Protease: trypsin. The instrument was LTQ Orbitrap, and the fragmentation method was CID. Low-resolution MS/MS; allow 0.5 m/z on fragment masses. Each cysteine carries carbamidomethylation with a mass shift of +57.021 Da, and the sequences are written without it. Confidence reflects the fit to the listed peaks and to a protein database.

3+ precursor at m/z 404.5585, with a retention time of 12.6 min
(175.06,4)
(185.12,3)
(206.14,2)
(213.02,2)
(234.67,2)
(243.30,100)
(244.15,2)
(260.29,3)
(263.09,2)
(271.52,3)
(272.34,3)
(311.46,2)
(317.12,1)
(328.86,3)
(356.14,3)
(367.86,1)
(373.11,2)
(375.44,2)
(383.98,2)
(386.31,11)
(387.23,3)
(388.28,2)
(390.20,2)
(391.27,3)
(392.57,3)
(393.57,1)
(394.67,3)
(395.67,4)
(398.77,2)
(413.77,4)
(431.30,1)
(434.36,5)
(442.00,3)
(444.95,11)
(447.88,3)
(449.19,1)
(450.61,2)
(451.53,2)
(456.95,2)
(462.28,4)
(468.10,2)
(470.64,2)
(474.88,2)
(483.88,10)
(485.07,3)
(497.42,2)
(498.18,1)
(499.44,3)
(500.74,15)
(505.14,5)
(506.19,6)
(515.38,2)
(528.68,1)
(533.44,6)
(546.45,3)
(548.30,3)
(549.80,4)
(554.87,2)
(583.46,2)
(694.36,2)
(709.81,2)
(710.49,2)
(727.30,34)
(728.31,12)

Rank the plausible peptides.
NRDLIDGRPR (99%)

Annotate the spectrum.
y1+ 175.06
a2+ or y4++ 243.30
y2+ 272.34
b3+ 386.31
b3+ iso1 387.23
y7++ 413.77
b4+ 499.44
b6+ 727.30
b6+ iso1 728.31

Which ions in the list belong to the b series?
b3, b4 and b6.

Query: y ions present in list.
y1, y2 and y7.

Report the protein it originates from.
Small ribosomal subunit protein uS14 (rpsN, A0A2T5IQ22), residues 50 to 59.

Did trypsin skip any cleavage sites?
The missed-cleavage count is 1, with no cut after R2.